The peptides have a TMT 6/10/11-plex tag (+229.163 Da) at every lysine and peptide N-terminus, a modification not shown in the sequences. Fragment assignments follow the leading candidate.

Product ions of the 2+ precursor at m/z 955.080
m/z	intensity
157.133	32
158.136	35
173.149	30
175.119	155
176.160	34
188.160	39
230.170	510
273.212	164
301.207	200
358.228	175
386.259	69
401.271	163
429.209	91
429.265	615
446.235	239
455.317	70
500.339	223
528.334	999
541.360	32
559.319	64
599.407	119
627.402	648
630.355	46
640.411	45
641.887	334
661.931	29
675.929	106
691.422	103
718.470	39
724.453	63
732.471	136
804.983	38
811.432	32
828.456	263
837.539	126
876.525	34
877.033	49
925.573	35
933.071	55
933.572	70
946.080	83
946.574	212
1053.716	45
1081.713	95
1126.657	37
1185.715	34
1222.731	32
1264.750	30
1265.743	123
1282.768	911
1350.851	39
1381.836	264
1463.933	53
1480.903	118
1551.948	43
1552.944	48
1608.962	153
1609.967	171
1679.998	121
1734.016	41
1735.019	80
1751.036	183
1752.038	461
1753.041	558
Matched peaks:
175.119 → y1
230.170 → tag ion
273.212 → a1
301.207 → b1
358.228 → b2
401.271 → a3
429.209 → y4-NH3
429.265 → b3
446.235 → y4
455.317 → int. PK
500.339 → a4
528.334 → b4
541.360 → b7++
559.319 → y5
599.407 → a5
627.402 → b5
630.355 → y6
640.411 → b9++
641.887 → y10++
675.929 → b10++
691.422 → y11++
724.453 → b6
732.471 → b11++
804.983 → y14++
811.432 → y8-NH3
828.456 → y8
837.539 → int. PKPTAL
946.080 → precursor-H2O++
946.574 → precursor-NH3++
1053.716 → a7
1081.713 → b7
1185.715 → y9
1264.750 → y10-H2O
1265.743 → y10-NH3
1282.768 → y10
1350.851 → b10
1381.836 → y11
1463.933 → b11
1480.903 → y12
1551.948 → y13
1552.944 → y13 13C
1608.962 → y14
1609.967 → y14 13C
Sequence: AGAVVPKPTALPSSR (secure, 99%)
Modified residues: only the fixed ones; Calculated mass: 1908.1562 Da; Share of listed intensity explained: 80%; Source protein: NADH dehydrogenase [ubiquinone] iron-sulfur protein 7, mitochondrial (NDUFS7, F7D489); Protein positions: 48-62; Residues whose order the peaks leave open: P8-T9, P12-S14

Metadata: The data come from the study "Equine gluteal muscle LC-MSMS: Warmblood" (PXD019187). Organism: Equus caballus. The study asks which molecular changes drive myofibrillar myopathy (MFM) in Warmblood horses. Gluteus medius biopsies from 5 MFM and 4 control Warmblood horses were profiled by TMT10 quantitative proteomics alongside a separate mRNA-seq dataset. The sample: strain: Warmblood; material: gluteus medius muscle; mixed groups: myofibrillar myopathy and control horses in one TMT10 set; extract: RIPA buffer protein extract, tryptic peptides. Protease: trypsin. The measurements were made on Q Exactive HF.